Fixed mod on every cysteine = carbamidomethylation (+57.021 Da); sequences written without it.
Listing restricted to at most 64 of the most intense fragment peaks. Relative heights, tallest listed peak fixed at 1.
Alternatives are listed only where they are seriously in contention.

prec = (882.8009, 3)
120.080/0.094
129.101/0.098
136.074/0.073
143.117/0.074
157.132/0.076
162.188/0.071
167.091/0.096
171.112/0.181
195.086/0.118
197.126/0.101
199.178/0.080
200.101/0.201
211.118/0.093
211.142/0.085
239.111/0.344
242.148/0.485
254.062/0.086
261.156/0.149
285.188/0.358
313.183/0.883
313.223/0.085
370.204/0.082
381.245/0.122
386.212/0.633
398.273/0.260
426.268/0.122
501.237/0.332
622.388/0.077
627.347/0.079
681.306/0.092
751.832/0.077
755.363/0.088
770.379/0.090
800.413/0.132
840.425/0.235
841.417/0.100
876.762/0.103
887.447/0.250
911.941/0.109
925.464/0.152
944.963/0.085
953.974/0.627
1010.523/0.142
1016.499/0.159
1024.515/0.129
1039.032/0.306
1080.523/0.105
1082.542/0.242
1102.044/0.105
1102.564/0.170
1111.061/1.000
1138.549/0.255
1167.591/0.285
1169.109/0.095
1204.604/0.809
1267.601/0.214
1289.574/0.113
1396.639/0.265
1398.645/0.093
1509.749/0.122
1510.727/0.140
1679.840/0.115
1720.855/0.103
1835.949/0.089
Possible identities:
* IGAAIGSGIGGLGLIEENHSSLVN(deam)GGPR 99%
Molecular formula: C113H188N34O39
Calculated mass: 2645.3773 Da
Precursor error: +1.4 ppm
Share of listed intensity explained: 67%
Bonds covered: 19 of 27
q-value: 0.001
Measured neutral mass: 2645.381 Da
Stretches of unproven order: I1-G2, G11-L12, G13-L14, S21-V23, G25-R28
Peak identities: 143.117 a2, 171.112 b2, 200.101 int(GAA), 242.148 b3, 285.188 a4, 313.183 b4, 386.212 y4, 398.273 a5, 426.268 b5, 501.237 y5, 627.347 b8, 755.363 y14^2+, 800.413 y8, 840.425 y16^2+, 887.447 y9, 925.464 y18^2+, 944.963 y19-H2O^2+, 953.974 y19^2+, 1010.523 y20^2+, 1024.515 y10, 1039.032 y21^2+, 1082.542 y22^2+, 1102.044 y23-H2O^2+, 1102.564 y23-NH3^2+, 1111.061 y23^2+, 1138.549 y11, 1167.591 y24^2+, 1267.601 y12, 1396.639 y13, 1509.749 y14, 1679.840 y16

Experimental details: The peptides result from digestion with trypsin. Spectra were acquired by HCD fragmentation; the instrument was Orbitrap Exploris 480.